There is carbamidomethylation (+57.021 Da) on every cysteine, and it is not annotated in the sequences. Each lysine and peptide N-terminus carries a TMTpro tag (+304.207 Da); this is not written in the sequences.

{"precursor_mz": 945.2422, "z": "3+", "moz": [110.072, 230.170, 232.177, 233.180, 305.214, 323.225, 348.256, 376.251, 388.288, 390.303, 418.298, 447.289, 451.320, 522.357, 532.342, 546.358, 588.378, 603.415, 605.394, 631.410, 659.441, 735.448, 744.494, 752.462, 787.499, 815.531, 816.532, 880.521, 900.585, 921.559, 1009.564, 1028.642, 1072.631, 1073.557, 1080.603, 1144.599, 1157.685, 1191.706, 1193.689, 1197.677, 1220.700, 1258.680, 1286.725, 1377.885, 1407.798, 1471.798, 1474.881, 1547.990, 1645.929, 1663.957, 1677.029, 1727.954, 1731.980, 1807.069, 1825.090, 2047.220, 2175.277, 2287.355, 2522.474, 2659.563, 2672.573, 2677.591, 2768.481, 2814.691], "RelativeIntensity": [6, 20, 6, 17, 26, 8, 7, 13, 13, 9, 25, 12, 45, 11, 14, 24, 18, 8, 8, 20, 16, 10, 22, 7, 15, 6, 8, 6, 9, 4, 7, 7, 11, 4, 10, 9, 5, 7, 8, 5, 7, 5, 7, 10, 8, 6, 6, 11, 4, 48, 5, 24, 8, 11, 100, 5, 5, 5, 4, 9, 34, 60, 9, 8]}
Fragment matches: [(451.320, "y1 +K"), (588.378, "y2 +H"), (735.448, "y3 +F"), (1377.885, "y6 +KPL"), (1547.990, "y8 +GL"), (1677.029, "y9 +E"), (2047.220, "y12 +LQE"), (2175.277, "y13 +Q"), (376.251, "b1 +A"), (447.289, "b2 +A"), (546.358, "b3 +V"), (659.441, "b4 +I"), (787.499, "b5 +Q"), (900.585, "b6 +L"), (1028.642, "b7 +Q"), (1157.685, "b8 +E"), (1286.725, "b9 +E"), (348.256, "a1"), (603.415, "int GLK"), (110.072, "imm H"), (305.214, "tag ion")]
Assignment: AAVIQLQEEGLKPLFHK, 0.99
Mods: only the fixed ones
Chemical formula: C113[13C]21H220N26[15N]6O33
Precursor mass error: +0.0 ppm
Intensity explained: 30%
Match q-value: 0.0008
Source protein: carbonyl reductase (NADPH) (LOC103066276, A0A9F2N6T7)
Position in protein: 44-60
Taxon: Python bivittatus
Observed mass: 2832.705 Da

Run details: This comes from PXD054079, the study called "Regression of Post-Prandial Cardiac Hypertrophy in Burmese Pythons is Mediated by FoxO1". Organism: Python bivittatus. Recorded for this sample: material: heart ventricle tissue; mixed: pooled feeding timepoints (TMT multiplex). The protease used was trypsin. Instrument | Q Exactive HF-X. These are deconvoluted peaks, so an ion of higher charge, the precursor included, can appear at its 1+ m/z.